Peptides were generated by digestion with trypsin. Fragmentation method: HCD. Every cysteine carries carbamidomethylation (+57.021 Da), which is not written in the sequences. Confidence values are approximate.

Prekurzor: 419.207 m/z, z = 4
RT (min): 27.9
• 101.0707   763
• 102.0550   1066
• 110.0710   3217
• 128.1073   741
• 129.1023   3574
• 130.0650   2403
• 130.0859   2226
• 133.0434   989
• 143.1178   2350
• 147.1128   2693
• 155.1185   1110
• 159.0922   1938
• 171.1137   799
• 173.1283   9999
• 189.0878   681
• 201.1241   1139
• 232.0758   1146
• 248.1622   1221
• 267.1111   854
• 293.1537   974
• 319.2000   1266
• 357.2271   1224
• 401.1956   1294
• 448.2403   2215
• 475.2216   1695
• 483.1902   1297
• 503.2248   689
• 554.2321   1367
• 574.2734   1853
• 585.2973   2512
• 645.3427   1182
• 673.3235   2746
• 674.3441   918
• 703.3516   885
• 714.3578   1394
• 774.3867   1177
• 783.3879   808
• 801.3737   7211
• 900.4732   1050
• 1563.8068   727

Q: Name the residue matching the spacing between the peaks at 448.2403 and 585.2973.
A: The separation is 137.0570, consistent with histidine (H) at residue mass 137.0589.

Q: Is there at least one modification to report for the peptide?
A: No, none to report.

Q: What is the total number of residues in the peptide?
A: 14 residues long.

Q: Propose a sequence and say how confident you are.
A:
1. TVRWCAVSEHEATK: almost certain

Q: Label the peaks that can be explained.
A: 102.0550 -> immonium E; 110.0710 -> immonium H; 129.1023 -> y1-H2O+; 130.0859 -> y1-NH3+; 133.0434 -> immonium C(cam); 143.1178 -> AV-CO internal; 147.1128 -> y1+; 159.0922 -> immonium W; 171.1137 -> AV internal; 173.1283 -> a2+; 201.1241 -> b2+; 232.0758 -> CA internal; 248.1622 -> y2+; 267.1111 -> EH internal; 293.1537 -> y5++; 319.2000 -> y3+; 357.2271 -> b3+; 401.1956 -> y7++; 448.2403 -> y4+; 585.2973 -> y5+; 774.3867 -> b6+; 801.3737 -> y7+

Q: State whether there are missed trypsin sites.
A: missed=1; after R3.